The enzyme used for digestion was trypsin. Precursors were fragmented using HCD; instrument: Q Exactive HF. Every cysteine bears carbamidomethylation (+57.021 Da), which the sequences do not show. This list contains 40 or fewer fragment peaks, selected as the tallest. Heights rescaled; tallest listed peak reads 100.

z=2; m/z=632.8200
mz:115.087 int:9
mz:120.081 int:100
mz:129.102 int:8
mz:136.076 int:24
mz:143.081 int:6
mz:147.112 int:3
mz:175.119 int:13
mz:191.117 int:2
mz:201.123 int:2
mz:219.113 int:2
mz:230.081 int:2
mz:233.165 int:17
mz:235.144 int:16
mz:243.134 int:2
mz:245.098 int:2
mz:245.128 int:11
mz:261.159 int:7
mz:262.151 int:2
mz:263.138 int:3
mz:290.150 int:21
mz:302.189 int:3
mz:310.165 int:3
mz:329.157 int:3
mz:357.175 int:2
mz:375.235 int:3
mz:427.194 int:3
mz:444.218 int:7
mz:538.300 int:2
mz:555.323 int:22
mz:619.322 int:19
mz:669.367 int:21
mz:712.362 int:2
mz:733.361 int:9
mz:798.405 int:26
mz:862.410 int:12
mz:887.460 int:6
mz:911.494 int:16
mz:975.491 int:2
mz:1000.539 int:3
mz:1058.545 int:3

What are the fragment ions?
{"175.12": "y_1", "262.15": "y_2", "375.24": "y_3", "619.32": "y_5", "310.17": "y_5^2", "733.36": "y_6", "862.41": "y_7", "975.49": "y_8", "143.08": "b_2", "290.15": "b_3", "555.32": "y_5-CH4SO", "669.37": "y_6-CH4SO", "798.41": "y_7-CH4SO", "911.49": "y_8-CH4SO", "115.09": "a_2", "191.12": "int AF-CO", "201.12": "int IS", "219.11": "int AF", "233.17": "int FL-CO", "243.13": "int LE", "261.16": "int FL", "357.18": "int LEN", "120.08": "immonium F"}

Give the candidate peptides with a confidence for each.
AAFLENPM(+15.99)ISR
Estimated confidence: high

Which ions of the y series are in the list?
y1, y2, y3, y5, y6, y7 and y8.

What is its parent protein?
ATP synthase subunit O, mitochondrial (PTTT1_LOCUS46706, A0A8J9SHL9), residues 87 to 97.

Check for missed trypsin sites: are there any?
None.

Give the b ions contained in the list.
b2 and b3.